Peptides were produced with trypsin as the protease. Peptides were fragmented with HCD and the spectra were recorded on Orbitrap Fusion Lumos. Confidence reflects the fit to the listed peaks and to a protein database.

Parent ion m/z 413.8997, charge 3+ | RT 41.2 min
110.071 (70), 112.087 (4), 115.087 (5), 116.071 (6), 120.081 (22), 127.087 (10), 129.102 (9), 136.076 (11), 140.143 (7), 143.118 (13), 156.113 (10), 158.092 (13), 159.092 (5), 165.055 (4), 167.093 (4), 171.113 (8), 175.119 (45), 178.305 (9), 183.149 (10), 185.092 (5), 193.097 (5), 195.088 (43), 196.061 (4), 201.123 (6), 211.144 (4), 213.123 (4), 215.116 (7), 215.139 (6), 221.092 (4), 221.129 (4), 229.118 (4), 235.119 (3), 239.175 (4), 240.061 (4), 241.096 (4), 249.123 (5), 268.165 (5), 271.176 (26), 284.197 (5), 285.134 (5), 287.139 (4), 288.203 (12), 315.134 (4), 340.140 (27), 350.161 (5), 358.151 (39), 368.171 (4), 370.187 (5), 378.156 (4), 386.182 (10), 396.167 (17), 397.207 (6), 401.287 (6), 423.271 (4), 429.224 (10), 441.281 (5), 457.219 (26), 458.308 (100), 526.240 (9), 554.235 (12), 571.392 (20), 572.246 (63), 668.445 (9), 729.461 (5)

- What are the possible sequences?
  #1 HGYVDPLGILR | 99%

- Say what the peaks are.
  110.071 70 imm H
112.087 4 imm R-NH3
115.087 5 unassigned
116.071 6 unassigned
120.081 22 unassigned
127.087 10 unassigned
129.102 9 unassigned
136.076 11 imm Y
140.143 7 unassigned
143.118 13 LG-CO internal
156.113 10 unassigned
158.092 13 y1-NH3
159.092 5 unassigned
165.055 4 unassigned
167.093 4 a2
171.113 8 LG internal
175.119 45 y1
178.305 9 unassigned
183.149 10 PL-CO internal
185.092 5 unassigned
193.097 5 GY-CO internal
195.088 43 b2
196.061 4 unassigned
201.123 6 unassigned
211.144 4 PL internal
213.123 4 unassigned
215.116 7 unassigned
215.139 6 unassigned
221.092 4 GY internal
221.129 4 unassigned
229.118 4 unassigned
235.119 3 unassigned
239.175 4 unassigned
240.061 4 unassigned
241.096 4 unassigned
249.123 5 unassigned
268.165 5 PLG internal
271.176 26 y2-NH3
284.197 5 LGI internal
285.134 5 unassigned
287.139 4 unassigned
288.203 12 y2
315.134 4 unassigned
340.140 27 b3-H2O
350.161 5 unassigned
358.151 39 b3
368.171 4 unassigned
370.187 5 unassigned
378.156 4 unassigned
386.182 10 unassigned
396.167 17 unassigned
397.207 6 unassigned
401.287 6 y3
423.271 4 unassigned
429.224 10 a4
441.281 5 y4-NH3
457.219 26 b4
458.308 100 y4
526.240 9 unassigned
554.235 12 b5-H2O
571.392 20 y5
572.246 63 b5
668.445 9 y6
729.461 5 unassigned

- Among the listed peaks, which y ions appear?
  y1, y2, y3, y4, y5 and y6.